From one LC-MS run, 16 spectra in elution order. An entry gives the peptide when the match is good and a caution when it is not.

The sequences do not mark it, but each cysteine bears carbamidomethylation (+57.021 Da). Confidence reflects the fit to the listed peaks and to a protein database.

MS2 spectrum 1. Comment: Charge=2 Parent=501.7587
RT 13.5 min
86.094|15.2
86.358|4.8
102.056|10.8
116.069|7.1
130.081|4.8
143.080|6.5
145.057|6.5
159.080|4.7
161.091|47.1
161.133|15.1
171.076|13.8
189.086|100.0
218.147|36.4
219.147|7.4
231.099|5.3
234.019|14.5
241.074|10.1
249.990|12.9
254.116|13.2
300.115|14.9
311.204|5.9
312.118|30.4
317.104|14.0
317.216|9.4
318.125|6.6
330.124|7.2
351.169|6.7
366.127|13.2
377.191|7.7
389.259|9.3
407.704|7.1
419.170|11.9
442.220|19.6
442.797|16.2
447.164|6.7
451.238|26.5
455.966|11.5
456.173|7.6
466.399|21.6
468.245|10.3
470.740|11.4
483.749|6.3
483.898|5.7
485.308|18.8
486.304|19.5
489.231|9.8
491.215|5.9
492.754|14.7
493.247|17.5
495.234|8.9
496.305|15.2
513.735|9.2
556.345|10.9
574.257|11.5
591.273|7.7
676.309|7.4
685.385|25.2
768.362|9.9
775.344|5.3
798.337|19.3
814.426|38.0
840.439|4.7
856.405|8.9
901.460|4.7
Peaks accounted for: 189.086 [b(2)]; 161.091 [a(2)]; 814.426 [y(8)]; 218.147 [y(2)]; 451.238 [y(9)++]; 685.385 [y(7)]; 485.308 [y(5)]; 493.247 [parent-NH3++]; 300.115 [b(3)-H2O]; 492.754 [parent-H2O++]; 171.076 [b(2)-H2O]; 556.345 [y(6)]; 102.056 [imm. E]; 317.216 [y(3)]; 856.405 [b(9)]; 447.164 [b(4)]; 318.125 [b(3)]; 901.460 [y(9)]
Putative peptide: TSEEAPAVAK (prob. 0.99)
Bond coverage: 8 of 9; Measured neutral mass: 1001.503 Da

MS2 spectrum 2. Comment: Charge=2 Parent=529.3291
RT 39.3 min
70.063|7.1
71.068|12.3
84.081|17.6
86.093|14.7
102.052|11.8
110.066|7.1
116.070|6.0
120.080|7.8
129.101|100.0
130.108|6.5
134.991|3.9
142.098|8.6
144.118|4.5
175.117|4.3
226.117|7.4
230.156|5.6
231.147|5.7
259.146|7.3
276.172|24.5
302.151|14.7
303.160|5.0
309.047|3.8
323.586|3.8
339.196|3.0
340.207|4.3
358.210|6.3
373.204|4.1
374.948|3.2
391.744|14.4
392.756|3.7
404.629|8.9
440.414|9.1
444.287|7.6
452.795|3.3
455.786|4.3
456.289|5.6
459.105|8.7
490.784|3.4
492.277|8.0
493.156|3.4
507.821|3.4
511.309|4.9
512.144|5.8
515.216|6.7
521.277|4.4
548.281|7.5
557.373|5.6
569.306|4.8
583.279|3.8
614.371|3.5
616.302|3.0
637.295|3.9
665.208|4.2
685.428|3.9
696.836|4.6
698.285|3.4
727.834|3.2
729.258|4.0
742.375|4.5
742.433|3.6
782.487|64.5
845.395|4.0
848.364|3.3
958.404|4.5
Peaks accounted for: 782.487 [y(7)]; 276.172 [b(2)]; 84.081 [imm. K-NH3]; 86.093 [imm. L/I]; 391.744 [y(7)++]; 120.080 [imm. F]; 444.287 [y(4)]; 259.146 [b(2)-NH3]; 70.063 [imm. P]; 557.373 [y(5)]; 455.786 [y(8)++]; 175.117 [y(1)]; 685.428 [y(6)]; 614.371 [b(5)]
Putative peptide: FKPQIVAVR (prob. 0.98)
Bond coverage: 6 of 8; Measured neutral mass: 1056.644 Da

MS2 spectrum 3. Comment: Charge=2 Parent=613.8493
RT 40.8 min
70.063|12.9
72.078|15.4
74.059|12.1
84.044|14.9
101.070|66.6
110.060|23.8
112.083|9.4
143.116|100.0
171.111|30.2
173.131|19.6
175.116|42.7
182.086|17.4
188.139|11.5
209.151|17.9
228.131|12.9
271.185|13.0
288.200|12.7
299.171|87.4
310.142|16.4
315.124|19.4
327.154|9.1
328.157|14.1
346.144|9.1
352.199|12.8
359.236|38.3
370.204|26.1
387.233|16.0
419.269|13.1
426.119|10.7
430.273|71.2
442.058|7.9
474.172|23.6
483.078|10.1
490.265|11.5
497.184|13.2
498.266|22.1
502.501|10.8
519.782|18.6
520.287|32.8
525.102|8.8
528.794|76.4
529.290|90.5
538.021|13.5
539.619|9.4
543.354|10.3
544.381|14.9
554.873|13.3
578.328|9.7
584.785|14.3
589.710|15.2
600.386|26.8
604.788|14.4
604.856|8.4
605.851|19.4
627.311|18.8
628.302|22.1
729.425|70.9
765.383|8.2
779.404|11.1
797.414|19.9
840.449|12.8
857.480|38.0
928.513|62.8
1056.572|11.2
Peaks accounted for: 143.116 [a(2)]; 299.171 [b(3)]; 528.794 [y(10)++]; 430.273 [y(4)]; 729.425 [y(7)]; 101.070 [imm. Q]; 928.513 [y(9)]; 175.116 [y(1)]; 359.236 [y(3)]; 857.480 [y(8)]; 520.287 [y(10)-NH3++]; 171.111 [b(2)]; 600.386 [y(6)]; 370.204 [b(4)]; 498.266 [b(5)]; 797.414 [b(8)]; 627.311 [b(6)]; 519.782 [y(10)-H2O++]; 72.078 [imm. V]; 84.044 [imm. E-H2O]; 228.131 [internal VQ]; 352.199 [b(4)-H2O]; 840.449 [y(8)-NH3]; 288.200 [y(2)]; 1056.572 [y(10)]; 779.404 [b(8)-H2O]; 543.354 [y(5)]; 578.328 [y(11)++]
Putative peptide: AVQAQEGIAALR (prob. 0.99)
Bond coverage: 11 of 11; Measured neutral mass: 1225.684 Da

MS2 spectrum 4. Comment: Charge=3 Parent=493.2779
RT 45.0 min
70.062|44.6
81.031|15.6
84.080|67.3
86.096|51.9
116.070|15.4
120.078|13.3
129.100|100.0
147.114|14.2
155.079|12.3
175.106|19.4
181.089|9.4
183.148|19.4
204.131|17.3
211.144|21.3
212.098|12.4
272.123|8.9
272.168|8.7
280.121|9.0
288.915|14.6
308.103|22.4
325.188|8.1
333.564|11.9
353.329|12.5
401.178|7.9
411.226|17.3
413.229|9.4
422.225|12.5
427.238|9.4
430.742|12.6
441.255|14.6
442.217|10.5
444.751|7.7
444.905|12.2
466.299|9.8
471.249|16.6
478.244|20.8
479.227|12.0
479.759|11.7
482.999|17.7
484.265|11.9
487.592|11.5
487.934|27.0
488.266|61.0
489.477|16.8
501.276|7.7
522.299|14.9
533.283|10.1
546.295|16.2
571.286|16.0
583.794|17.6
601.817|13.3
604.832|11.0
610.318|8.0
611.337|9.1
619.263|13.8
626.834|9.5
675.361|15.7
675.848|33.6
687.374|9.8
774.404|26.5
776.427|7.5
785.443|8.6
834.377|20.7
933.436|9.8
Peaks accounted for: 129.100 [y(1)-H2O]; 84.080 [imm. K-NH3]; 86.096 [imm. L/I]; 70.062 [imm. P]; 204.131 [y(2)]; 546.295 [b(4)-H2O]; 675.361 [y(11)++]; 147.114 [y(1)]; 601.817 [y(10)++]; 120.078 [imm. F]; 487.592 [parent-NH3+++]; 501.276 [b(8)++]
Putative peptide: KFCKPNLIWSGK (prob. 0.90)
Bond coverage: 5 of 11; Measured neutral mass: 1476.812 Da

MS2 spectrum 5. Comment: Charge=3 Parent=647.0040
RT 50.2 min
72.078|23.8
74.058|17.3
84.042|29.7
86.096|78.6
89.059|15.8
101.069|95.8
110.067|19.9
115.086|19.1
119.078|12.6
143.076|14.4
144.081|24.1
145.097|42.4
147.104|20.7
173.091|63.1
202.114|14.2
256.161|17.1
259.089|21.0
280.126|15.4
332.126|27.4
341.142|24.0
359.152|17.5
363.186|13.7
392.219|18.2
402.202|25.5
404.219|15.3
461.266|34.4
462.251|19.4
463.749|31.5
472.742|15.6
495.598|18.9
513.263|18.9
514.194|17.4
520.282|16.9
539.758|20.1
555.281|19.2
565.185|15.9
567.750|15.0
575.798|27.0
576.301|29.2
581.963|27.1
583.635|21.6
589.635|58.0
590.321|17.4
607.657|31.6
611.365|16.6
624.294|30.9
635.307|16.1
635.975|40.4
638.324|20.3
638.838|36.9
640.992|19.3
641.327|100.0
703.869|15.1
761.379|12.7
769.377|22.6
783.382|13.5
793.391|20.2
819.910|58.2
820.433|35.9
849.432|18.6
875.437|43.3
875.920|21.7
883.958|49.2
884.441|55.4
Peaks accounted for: 641.327 [parent-NH3+++]; 86.096 [imm. L/I]; 173.091 [b(2)]; 819.910 [y(14)++]; 589.635 [y(15)+++]; 883.958 [y(15)++]; 875.437 [y(15)-NH3++]; 145.097 [a(2)]; 402.202 [b(4)]; 638.324 [b(12)-H2O++]; 640.992 [parent-H2O+++]; 404.219 [y(3)]; 703.869 [b(13)++]
Putative peptide: TAQTQEELLAAHLEQEK (prob. 0.70)
Measured neutral mass: 1937.990 Da

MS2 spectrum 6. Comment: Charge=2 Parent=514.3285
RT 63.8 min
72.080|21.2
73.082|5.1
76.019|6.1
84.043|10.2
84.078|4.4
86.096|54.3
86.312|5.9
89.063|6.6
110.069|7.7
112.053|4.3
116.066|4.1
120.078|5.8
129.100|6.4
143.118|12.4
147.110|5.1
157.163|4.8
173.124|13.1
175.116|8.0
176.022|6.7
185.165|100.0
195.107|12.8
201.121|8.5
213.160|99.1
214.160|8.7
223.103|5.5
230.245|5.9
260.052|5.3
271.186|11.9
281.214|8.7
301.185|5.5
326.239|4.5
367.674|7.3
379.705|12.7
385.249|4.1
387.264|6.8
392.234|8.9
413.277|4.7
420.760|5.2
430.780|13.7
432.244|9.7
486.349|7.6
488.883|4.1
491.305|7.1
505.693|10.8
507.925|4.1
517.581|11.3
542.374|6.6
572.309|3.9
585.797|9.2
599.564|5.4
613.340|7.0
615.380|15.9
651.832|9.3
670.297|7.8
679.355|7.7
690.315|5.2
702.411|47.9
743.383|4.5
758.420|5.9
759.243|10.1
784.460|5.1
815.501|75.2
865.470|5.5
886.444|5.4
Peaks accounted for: 185.165 [a(2)]; 213.160 [b(2)]; 815.501 [y(7)]; 86.096 [imm. L/I]; 702.411 [y(6)]; 72.080 [imm. V]; 615.380 [y(5)]; 84.043 [imm. E-H2O]; 201.121 [internal IS]; 175.116 [y(1)]; 486.349 [y(4)]; 387.264 [y(3)]; 413.277 [b(4)]; 326.239 [b(3)]
Putative peptide: VLISEVLVR (prob. 0.99)
Bond coverage: 6 of 8; Measured neutral mass: 1026.642 Da

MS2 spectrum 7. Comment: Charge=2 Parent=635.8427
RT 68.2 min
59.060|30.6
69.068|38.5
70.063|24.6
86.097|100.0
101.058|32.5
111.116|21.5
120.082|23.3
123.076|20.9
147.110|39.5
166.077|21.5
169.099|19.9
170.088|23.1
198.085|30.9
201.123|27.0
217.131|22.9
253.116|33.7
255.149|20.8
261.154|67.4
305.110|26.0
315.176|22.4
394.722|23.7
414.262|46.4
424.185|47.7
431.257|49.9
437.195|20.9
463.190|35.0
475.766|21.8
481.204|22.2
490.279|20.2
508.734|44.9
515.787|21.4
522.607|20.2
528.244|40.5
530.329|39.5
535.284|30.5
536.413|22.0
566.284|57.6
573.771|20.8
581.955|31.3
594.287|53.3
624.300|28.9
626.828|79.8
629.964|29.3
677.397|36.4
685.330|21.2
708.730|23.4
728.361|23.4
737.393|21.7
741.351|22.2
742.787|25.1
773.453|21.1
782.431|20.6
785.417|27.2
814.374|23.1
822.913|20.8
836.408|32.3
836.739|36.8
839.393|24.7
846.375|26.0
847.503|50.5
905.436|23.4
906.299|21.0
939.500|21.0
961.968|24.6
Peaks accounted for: 86.097 [imm. L/I]; 626.828 [parent-H2O++]; 261.154 [y(2)]; 594.287 [b(6)]; 847.503 [y(8)]; 431.257 [y(4)]; 424.185 [b(4)]; 530.329 [y(5)]; 677.397 [y(6)]; 463.190 [b(5)-H2O]; 70.063 [imm. P]; 120.082 [imm. F]; 741.351 [b(7)]; 481.204 [b(5)]; 773.453 [y(7)-NH3]
Putative peptide: (pyro)-QPNTGLFVGLNK (prob. 0.99)
Bond coverage: 6 of 11; Measured neutral mass: 1269.671 Da

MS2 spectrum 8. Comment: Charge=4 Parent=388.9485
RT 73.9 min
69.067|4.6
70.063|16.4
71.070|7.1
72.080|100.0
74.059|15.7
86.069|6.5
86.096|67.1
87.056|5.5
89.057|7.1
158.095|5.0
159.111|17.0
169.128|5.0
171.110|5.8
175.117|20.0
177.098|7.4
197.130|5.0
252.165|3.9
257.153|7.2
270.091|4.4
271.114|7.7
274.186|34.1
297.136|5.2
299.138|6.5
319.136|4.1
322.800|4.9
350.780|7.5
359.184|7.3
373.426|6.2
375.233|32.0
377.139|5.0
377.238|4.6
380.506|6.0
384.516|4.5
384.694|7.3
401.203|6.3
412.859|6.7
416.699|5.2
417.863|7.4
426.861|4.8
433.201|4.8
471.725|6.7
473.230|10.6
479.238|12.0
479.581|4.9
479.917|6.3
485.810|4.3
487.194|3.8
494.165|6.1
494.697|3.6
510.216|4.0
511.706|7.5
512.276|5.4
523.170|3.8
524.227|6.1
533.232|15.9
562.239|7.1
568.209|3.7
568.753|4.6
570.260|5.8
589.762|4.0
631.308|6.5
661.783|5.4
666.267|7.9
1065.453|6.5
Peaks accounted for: 86.096 [imm. L/I]; 375.233 [y(3)]; 175.117 [y(1)]; 384.694 [parent-NH3++++]; 1065.453 [b(9)]; 171.110 [b(2)]; 158.095 [y(1)-NH3]
Putative peptide: GLCIDIYDDLISR (prob. 0.90)
Bond coverage: 4 of 12; Measured neutral mass: 1551.765 Da

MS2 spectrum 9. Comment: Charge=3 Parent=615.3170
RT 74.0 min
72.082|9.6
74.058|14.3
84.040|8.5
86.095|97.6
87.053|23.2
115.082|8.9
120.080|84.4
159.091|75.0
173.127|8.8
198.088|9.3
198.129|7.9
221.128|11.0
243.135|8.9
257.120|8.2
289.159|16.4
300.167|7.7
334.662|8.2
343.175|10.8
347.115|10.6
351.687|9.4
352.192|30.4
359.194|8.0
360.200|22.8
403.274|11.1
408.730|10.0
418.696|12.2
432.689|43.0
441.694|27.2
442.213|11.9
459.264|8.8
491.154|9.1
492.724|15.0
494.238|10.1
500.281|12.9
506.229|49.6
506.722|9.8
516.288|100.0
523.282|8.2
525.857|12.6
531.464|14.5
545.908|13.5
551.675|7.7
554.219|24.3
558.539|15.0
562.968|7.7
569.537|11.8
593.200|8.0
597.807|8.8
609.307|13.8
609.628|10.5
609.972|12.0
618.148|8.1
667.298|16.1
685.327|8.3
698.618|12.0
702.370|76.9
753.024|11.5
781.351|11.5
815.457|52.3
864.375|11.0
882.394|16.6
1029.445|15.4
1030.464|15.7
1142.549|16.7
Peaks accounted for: 516.288 [y(5)]; 86.095 [imm. L/I]; 120.080 [imm. F]; 702.370 [y(6)]; 159.091 [imm. W]; 815.457 [y(7)]; 506.229 [b(9)-H2O++]; 432.689 [b(8)-H2O++]; 441.694 [b(8)++]; 554.219 [b(5)]; 360.200 [y(3)]; 1142.549 [b(10)]; 882.394 [b(8)]; 289.159 [y(2)]; 667.298 [b(6)]; 1029.445 [b(9)]; 609.307 [parent-H2O+++]; 781.351 [b(7)]; 864.375 [b(8)-H2O]; 343.175 [y(3)-NH3]; 609.628 [parent-NH3+++]; 506.722 [b(9)-NH3++]; 72.082 [imm. V]; 351.687 [y(6)++]; 459.264 [y(4)]; 523.282 [y(9)-H2O++]; 300.167 [internal LW]
Putative peptide: HETADINTFLWGVANR (prob. 0.90)
Bond coverage: 10 of 15; Measured neutral mass: 1842.929 Da

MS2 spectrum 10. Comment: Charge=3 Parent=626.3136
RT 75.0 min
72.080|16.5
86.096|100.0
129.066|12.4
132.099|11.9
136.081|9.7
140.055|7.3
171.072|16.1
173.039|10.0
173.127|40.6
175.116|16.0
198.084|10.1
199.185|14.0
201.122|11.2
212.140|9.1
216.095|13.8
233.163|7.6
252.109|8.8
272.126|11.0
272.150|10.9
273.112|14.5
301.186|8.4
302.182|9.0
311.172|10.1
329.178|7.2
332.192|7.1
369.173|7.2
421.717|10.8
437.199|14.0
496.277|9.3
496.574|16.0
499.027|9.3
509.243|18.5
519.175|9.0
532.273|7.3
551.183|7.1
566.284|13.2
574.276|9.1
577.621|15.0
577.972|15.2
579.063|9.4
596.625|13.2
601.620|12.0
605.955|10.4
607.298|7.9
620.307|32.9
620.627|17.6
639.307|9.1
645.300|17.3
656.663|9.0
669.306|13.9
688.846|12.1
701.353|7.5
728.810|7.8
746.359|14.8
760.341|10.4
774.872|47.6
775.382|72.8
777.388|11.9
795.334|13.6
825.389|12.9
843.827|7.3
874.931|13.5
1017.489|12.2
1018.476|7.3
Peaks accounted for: 86.096 [imm. L/I]; 774.872 [y(14)++]; 173.127 [internal SI-CO]; 620.307 [parent-H2O+++]; 509.243 [y(9)++]; 620.627 [parent-NH3+++]; 645.300 [y(5)]; 72.080 [imm. V]; 175.116 [y(1)]; 746.359 [y(13)++]; 216.095 [b(3)]; 874.931 [y(16)++]; 129.066 [b(2)]; 1017.489 [y(9)]; 688.846 [y(12)++]; 201.122 [internal SI]; 198.084 [b(3)-H2O]; 311.172 [b(4)-H2O]; 574.276 [y(4)]; 639.307 [y(11)++]; 301.186 [a(4)]; 607.298 [y(17)+++]; 329.178 [b(4)]; 332.192 [internal FIA]
Putative peptide: GASIGDVFIASDVAFHDR (prob. 0.99)
Bond coverage: 11 of 17; Measured neutral mass: 1875.919 Da

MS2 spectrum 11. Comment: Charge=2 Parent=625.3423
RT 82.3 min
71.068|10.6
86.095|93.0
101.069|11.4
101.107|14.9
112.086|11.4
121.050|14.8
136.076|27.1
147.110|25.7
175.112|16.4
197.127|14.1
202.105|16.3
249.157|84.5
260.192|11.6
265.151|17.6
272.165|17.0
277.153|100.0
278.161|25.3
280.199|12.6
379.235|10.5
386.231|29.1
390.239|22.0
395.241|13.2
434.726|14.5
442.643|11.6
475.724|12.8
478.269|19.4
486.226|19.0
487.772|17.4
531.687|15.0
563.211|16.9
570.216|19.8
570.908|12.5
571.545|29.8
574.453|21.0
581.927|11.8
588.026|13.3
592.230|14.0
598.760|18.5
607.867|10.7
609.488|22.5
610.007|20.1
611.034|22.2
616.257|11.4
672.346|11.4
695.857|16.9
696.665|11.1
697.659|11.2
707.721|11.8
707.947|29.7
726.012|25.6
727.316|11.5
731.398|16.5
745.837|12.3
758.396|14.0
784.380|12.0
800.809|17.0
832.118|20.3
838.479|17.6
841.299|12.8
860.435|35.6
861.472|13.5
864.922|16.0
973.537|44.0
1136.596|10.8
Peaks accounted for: 277.153 [b(2)]; 86.095 [imm. L/I]; 249.157 [a(2)]; 973.537 [y(8)]; 860.435 [y(7)]; 136.076 [imm. Y]; 147.110 [y(1)]; 390.239 [b(3)]; 478.269 [y(8)-H2O++]; 731.398 [y(6)]; 101.107 [imm. K]; 260.192 [y(2)]; 1136.596 [y(9)]
Putative peptide: LYIEDWIGLK (prob. 0.90)
Bond coverage: 6 of 9; Measured neutral mass: 1248.670 Da

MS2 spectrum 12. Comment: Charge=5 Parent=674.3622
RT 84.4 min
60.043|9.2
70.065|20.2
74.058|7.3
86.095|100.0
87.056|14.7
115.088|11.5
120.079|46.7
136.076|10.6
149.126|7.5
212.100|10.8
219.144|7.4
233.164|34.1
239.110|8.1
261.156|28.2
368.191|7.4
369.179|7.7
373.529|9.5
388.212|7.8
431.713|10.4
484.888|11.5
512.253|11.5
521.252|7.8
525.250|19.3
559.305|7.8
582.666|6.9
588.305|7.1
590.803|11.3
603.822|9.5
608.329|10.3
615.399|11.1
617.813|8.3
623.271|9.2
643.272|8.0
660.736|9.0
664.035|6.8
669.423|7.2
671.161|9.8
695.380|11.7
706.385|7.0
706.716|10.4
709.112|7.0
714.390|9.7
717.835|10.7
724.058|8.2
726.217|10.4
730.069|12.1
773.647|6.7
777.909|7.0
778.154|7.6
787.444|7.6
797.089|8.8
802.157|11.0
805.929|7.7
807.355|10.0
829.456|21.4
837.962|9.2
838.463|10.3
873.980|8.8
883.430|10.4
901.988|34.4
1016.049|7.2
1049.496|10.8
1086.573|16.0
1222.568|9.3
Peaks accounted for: 86.095 [imm. L/I]; 120.079 [imm. F]; 901.988 [y(18)++]; 233.164 [a(2)]; 261.156 [b(2)]; 829.456 [y(16)-NH3++]; 70.065 [imm. P]; 525.250 [b(10)-H2O++]; 87.056 [imm. N]; 730.069 [y(22)+++]; 695.380 [y(13)++]; 590.803 [b(11)++]; 615.399 [y(5)]; 1049.496 [b(10)-H2O]; 883.430 [b(8)]; 706.716 [y(21)+++ 13C]; 838.463 [y(16)++ 13C]; 60.043 [imm. S]; 837.962 [y(16)++]; 787.444 [y(7)]; 706.385 [y(21)+++]; 582.666 [y(17)+++]
Putative peptide: FLLEHGADPSIASNLGATALHHSAGIGDIELLK (prob. 0.90)
Bond coverage: 10 of 32; Measured neutral mass: 3366.775 Da

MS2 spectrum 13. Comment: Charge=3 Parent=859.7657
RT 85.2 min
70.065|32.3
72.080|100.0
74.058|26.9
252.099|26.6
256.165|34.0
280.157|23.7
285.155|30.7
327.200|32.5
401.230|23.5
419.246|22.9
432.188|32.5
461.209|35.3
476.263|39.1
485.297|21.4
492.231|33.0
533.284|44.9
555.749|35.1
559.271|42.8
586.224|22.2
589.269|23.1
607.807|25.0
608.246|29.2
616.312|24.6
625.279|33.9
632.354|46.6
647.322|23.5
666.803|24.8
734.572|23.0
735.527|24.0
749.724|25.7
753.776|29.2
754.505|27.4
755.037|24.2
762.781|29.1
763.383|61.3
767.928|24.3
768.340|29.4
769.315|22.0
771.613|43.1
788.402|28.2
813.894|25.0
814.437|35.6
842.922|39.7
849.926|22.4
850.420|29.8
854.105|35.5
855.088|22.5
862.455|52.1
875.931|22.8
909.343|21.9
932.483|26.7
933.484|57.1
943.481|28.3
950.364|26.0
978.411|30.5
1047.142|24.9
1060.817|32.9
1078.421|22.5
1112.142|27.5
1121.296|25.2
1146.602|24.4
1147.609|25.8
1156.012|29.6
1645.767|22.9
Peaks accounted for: 72.080 [imm. V]; 763.383 [y(7)]; 933.484 [y(9)]; 862.455 [y(8)]; 632.354 [y(6)]; 533.284 [y(5)]; 476.263 [y(4)]; 814.437 [b(9)]; 854.105 [parent-NH3+++]; 256.165 [b(3)]; 327.200 [b(4)]; 70.065 [imm. P]; 285.155 [internal NVA]; 943.481 [b(10)]; 74.058 [imm. T]; 1147.609 [y(11) 13C]; 1146.602 [y(11)]; 401.230 [y(3)-H2O]; 419.246 [y(3)]
Putative peptide: GVVATTDAVEACTGVNVAVMVGGFPR (prob. 0.90)
Bond coverage: 12 of 25; Measured neutral mass: 2576.275 Da

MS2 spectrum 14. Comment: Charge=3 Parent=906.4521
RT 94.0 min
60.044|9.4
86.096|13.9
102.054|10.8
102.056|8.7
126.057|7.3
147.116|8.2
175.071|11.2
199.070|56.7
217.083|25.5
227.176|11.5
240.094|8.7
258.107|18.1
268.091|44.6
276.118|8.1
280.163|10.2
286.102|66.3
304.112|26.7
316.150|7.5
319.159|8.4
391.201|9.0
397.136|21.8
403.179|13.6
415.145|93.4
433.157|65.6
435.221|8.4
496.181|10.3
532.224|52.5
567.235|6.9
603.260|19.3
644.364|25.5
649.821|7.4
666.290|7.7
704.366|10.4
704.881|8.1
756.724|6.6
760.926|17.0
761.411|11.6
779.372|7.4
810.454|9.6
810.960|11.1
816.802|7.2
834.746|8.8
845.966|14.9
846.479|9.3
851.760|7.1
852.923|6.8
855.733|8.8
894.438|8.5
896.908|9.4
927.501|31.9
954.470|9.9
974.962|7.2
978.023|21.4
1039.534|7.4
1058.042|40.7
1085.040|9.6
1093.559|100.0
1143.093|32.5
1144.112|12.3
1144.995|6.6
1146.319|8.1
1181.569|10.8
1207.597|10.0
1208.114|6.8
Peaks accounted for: 258.107 [b(3)-H2O]; 86.096 [imm. L/I]; 1207.597 [b(23)++]; 954.470 [y(9)-NH3]; 60.044 [a(1)]; 102.056 [imm. E]; 276.118 [b(3)]
Putative peptide: STSELACTYAALILHDDGIPITADK(ac) (prob. 0.50); (ac)-STSELACTYAALILHDDGIPITADK (prob. 0.05)
The peaks do not settle the modification site.
Measured neutral mass: 2716.334 Da

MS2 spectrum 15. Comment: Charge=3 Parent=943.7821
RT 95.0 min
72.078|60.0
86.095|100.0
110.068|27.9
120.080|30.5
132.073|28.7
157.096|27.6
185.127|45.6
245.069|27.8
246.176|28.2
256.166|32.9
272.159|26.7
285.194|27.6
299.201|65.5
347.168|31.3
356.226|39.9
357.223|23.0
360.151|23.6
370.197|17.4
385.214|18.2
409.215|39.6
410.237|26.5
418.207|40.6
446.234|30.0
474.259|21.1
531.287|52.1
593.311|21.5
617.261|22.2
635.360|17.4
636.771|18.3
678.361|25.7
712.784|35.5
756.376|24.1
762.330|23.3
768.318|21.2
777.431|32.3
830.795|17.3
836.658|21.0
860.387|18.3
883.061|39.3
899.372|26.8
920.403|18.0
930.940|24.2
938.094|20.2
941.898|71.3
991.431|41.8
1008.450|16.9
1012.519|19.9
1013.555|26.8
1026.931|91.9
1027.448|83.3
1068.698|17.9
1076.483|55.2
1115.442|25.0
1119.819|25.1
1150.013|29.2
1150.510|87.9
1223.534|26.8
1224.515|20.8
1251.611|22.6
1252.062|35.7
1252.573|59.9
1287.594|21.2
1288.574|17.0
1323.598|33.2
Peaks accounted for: 86.095 [imm. L/I]; 1026.931 [y(18)++]; 941.898 [y(16)++]; 72.078 [imm. V]; 1252.573 [y(22)++ 13C]; 1076.483 [y(19)++]; 531.287 [b(6)]; 185.127 [b(2)]; 991.431 [y(17)++]; 409.215 [y(3)]; 1252.062 [y(22)++]; 712.784 [y(12)++]; 256.166 [b(3)]; 777.431 [b(8)]; 347.168 [internal AAGF]; 120.080 [imm. F]; 1150.013 [y(20)++]; 110.068 [imm. H]; 1223.534 [y(21)++]; 678.361 [b(7)]; 762.330 [y(13)++]; 1287.594 [y(23)++]; 938.094 [parent-NH3+++]
Putative peptide: IAAAGFFVAVPDFVHGDPYDSEDFSR (prob. 0.90)
Bond coverage: 12 of 25; Measured neutral mass: 2828.324 Da

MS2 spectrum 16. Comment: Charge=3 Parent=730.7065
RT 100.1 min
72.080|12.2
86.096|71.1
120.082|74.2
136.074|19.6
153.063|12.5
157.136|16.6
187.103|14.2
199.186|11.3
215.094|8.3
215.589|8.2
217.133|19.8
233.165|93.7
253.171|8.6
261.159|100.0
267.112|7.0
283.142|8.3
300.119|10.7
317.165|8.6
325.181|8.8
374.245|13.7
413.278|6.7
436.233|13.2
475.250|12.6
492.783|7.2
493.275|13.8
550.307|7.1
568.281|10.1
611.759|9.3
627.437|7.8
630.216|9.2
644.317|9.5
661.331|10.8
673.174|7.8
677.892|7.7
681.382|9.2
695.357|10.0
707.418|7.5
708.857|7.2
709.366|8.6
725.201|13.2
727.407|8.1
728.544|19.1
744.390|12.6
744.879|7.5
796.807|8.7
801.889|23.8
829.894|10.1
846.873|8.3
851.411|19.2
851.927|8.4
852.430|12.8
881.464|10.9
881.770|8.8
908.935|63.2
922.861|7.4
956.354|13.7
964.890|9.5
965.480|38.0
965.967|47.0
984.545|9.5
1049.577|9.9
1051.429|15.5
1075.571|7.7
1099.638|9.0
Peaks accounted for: 261.159 [b(2)]; 233.165 [a(2)]; 120.082 [imm. F]; 86.096 [imm. L/I]; 908.935 [y(16)++]; 965.480 [y(17)++]; 801.889 [y(14)++]; 851.411 [y(15)++]; 374.245 [b(3)]; 72.080 [imm. V]; 984.545 [y(9)]; 708.857 [y(12)++]; 492.783 [y(9)++]
Putative peptide: FLIDVDAWMDLRPAGLSDR (prob. 0.90)
Bond coverage: 6 of 18; Measured neutral mass: 2189.098 Da

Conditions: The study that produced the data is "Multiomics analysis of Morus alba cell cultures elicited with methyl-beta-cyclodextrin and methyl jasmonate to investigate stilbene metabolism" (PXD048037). The biological material was derived from Morus alba. Experimental condition: material: suspension culture cells; extract: total protein, phenol extraction, tryptic digest; treatment: control (unelicited); time: 24 h. The protein sample was treated with trypsin for digestion. Spectra were acquired by CID fragmentation; the instrument was 6550 iFunnel Q-TOF LC/MS.